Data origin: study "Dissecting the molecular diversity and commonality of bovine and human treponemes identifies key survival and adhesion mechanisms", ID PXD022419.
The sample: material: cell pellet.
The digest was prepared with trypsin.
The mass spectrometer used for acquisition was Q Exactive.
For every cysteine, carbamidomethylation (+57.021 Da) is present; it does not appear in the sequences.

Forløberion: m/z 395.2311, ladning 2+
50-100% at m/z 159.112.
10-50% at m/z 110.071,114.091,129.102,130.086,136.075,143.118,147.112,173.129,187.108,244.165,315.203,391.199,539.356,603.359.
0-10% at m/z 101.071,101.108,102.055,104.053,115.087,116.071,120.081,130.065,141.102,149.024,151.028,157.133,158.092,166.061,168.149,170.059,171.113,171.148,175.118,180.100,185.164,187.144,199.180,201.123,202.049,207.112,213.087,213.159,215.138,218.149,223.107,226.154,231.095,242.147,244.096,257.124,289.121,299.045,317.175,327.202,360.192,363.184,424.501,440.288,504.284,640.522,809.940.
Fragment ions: 159.112 is a2+ | 244.165 is y2+ | 539.356 is y5-CH4SO+ | 129.102 is y1-H2O+ | 187.108 is b2+ | 147.112 is y1+ | 603.359 is y5+ | 130.086 is y1-NH3+ | 391.199 is y3+ | 360.192 is internal VLM(+15.99) | 327.202 is y3-CH4SO+ | 504.284 is y4+ | 213.159 is internal VL | 226.154 is y2-H2O+ | 185.164 is internal VL-CO | 104.053 is imm. M | 440.288 is y4-CH4SO+ | 101.108 is imm. K
Match: SVVLM(+15.99)PK [0.99]
Modified residues: oxidation on M5 | Formula: C35H64N8O10S | Share of listed intensity explained: 64% | Cleavages seen: 5 of 6 | From protein: Diaminopropionate ammonia-lyase (HMPREF9195_01607, A0AA87TG86) | Position in protein: 140-146 | Measured neutral mass: 788.448 Da